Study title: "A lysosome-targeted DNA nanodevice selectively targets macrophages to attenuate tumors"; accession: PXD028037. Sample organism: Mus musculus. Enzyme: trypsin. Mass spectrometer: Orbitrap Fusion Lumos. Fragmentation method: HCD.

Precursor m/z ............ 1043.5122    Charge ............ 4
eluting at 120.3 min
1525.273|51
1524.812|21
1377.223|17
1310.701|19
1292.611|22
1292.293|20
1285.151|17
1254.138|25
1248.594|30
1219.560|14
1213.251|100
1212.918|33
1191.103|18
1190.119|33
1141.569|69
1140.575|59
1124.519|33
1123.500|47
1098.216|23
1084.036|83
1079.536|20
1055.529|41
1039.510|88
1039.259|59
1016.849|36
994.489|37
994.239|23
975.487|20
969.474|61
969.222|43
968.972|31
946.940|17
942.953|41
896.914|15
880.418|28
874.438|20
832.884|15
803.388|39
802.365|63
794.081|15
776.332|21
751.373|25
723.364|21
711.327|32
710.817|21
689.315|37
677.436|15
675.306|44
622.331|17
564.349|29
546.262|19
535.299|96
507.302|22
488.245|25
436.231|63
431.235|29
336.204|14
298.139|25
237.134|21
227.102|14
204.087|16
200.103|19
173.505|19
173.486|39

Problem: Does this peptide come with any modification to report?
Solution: No modification to report.

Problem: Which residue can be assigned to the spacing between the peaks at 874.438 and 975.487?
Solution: The step is 101.049; threonine (T) has residue mass 101.048 and matches it.

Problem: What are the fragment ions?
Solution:
1213.251,y35 3+ isotope
535.299,b5
1039.510,precursor-NH3 4+ isotope
1084.036,y21 2+
802.365,y15 2+
436.231,b4
969.474,y37 4+ 2nd isotope
1039.259,precursor-NH3 4+
1140.575,y22 2+
1123.500,b11
675.306,y6
969.222,y37 4+ isotope
1055.529,y20 2+
942.953,y18 2+
689.315,y13 2+
1016.849,y29 3+
1212.918,y35 3+
1190.119,y23 2+
968.972,y37 4+
431.235,y4
880.418,b8
488.245,y9 2+
1254.138,y24 2+
751.373,b7
298.139,PEA internal
507.302,a5
237.134,VH internal
776.332,b15 2+
710.817,b14 2+
874.438,y8
975.487,y9
546.262,y5
200.103,b2
622.331,b6
896.914,b17 2+
832.884,b16 2+
227.102,EP internal
336.204,VHV internal
1219.560,y11

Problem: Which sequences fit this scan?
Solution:
  AQVHVSEEGGEPEAMLQVLGPKPALPEGTEDTAKEDAANR (confidence 0.99)